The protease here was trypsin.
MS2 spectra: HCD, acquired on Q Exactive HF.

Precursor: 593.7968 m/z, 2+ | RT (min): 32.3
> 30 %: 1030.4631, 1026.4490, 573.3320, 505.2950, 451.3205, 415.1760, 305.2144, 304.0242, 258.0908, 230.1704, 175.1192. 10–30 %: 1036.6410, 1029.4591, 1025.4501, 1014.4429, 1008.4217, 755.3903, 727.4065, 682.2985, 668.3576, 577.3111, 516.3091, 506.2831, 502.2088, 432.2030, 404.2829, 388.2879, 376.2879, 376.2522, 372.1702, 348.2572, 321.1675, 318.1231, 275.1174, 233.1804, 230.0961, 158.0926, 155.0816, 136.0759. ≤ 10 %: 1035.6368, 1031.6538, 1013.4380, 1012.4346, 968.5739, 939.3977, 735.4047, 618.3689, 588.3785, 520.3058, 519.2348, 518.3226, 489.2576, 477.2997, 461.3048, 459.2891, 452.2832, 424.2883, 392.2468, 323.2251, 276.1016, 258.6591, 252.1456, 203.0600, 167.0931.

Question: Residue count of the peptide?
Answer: Residue count: 7.

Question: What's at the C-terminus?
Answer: It is arginine (R).

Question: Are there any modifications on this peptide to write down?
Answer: Yes, a TMTpro tag on the N-terminus and carbamidomethylation on C6.

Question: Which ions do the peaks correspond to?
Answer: y1 (175.12) | y3 (432.20) | y4 (519.23) | y5 (682.30) | b1 (376.25) | b2 (505.30) | b3 (668.36) | b4 (755.39) | y1-NH3 (158.09) | y2-NH3 (318.12) | y3-NH3 (415.18) | y4-NH3 (502.21) | a1 (348.26) | a2 (477.30) | imm Y (136.08) | whole tag (305.21)

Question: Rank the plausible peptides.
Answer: (tmtpro)-AEYSPC(cam)R
Estimated confidence: very strong, 99%